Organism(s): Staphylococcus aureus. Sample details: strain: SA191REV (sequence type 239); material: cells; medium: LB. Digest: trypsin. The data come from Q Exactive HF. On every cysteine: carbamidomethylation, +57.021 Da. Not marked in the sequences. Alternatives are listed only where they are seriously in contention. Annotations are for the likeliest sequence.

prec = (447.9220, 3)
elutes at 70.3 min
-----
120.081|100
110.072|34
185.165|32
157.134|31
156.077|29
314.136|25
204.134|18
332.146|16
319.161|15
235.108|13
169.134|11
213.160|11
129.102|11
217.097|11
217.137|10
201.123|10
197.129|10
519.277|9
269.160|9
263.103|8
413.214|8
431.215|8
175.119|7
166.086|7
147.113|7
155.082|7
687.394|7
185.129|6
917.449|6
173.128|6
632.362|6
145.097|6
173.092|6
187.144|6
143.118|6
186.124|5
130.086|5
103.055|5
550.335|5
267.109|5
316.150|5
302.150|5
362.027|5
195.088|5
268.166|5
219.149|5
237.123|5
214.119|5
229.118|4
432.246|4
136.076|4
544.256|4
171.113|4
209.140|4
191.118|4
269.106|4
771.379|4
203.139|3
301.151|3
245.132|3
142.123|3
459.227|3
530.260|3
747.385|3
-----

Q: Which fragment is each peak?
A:
175.119  y1
550.335  y4
687.394  y5
917.449  y7
459.227  y7^2+
213.160  b2
185.165  a2
110.072  H immonium
136.076  Y immonium

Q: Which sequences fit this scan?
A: VILVDDHYIVR
How sure: 99%
Apparently also in the isolation window: FDLSIDGK (2+), giving y1 147.113, y2 204.134, b2 263.103, y3 319.161, y4 432.246, y5 519.277, y6 632.362, y7 747.385